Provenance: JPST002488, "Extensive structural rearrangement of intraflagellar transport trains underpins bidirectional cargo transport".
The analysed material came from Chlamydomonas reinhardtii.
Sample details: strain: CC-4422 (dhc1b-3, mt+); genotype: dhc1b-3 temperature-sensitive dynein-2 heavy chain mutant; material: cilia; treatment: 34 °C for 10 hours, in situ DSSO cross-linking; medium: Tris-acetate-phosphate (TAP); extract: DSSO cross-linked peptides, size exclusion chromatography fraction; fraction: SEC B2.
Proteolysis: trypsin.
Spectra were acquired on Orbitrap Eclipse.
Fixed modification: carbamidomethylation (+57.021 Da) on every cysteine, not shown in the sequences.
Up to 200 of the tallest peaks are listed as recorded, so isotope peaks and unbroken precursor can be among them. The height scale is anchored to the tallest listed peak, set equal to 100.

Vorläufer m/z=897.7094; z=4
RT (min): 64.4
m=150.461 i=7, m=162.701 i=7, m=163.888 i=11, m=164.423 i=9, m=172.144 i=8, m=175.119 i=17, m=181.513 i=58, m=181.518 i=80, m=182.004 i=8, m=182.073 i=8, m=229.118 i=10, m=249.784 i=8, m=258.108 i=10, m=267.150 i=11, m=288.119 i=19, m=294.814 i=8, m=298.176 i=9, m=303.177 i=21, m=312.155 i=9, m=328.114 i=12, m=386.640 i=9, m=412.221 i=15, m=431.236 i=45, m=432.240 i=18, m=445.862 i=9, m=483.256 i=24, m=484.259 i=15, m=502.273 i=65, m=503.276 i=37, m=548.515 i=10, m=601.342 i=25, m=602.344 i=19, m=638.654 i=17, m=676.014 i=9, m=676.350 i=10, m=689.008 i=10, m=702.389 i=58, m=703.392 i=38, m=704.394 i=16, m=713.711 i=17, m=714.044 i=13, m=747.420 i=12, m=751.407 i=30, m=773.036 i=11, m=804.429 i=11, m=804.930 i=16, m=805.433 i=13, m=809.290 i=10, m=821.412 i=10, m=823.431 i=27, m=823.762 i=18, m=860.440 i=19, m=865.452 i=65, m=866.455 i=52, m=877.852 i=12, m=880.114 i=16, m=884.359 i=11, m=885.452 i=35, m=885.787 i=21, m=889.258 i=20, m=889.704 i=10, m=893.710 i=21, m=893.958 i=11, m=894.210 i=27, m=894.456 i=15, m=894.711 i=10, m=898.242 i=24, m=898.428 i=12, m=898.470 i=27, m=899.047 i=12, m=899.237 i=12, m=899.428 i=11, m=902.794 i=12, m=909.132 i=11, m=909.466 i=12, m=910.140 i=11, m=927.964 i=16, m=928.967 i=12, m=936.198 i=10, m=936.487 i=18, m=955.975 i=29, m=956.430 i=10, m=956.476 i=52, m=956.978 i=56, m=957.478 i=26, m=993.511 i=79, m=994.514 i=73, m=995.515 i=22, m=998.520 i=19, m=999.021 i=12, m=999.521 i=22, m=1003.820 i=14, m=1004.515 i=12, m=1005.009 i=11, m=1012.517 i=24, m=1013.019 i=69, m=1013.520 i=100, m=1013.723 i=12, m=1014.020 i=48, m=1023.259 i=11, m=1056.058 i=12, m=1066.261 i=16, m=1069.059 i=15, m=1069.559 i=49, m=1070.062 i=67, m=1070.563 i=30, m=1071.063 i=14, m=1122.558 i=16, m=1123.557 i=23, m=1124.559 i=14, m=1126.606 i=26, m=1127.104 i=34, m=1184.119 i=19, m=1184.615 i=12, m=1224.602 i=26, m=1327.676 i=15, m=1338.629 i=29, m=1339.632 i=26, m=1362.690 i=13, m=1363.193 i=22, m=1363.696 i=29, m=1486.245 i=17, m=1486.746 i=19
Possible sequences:
#1 APSVQPGGRPSVVLFDMDGLLLDTEGAYTVAQQR | 90%
PTMs: none
Chemical formula: C157H251N43O51S
Share of listed intensity explained: 39%
Cleavages seen: 16 of 33
Protein: Uncharacterized protein (CHLRE_09g401330v5, A0A2K3DF05)
Position in protein: 2-35
Measured neutral mass: 3586.808 Da
Stretches of unproven order: A1-Q5, P6-D16, M17-G19, D23-T24
Peak assignments:
* 993.511 = y(9)
* 994.514 = y(9) iso1
* 865.452 = y(7)
* 502.273 = y(4)
* 702.389 = y(6)
* 956.978 = b(19)²⁺ iso2
* 956.476 = b(19)²⁺ iso1
* 866.455 = y(7) iso1
* 431.236 = y(3)
* 703.392 = y(6) iso1
* 503.276 = y(4) iso1
* 1338.629 = y(12)
* 955.975 = b(19)²⁺
* 957.478 = b(19)²⁺ iso3
* 1339.632 = y(12) iso1
* 601.342 = y(5)
* 1012.517 = b(20)²⁺
* 483.256 = b(5)
* 995.515 = y(9) iso2
* 303.177 = y(2)
* 602.344 = y(5) iso1
* 288.119 = int TEG
* 432.240 = y(3) iso1
* 936.487 = y(8)
* 175.119 = y(1)
* 804.930 = b(16)²⁺ iso1
* 704.394 = y(6) iso2
* 1122.558 = y(10)
* 412.221 = int PSVQ
* 1069.059 = b(21)²⁺
* 484.259 = y(4)-H2O
* 805.433 = b(16)²⁺ iso2
* 804.429 = b(16)²⁺
* 258.108 = int EGA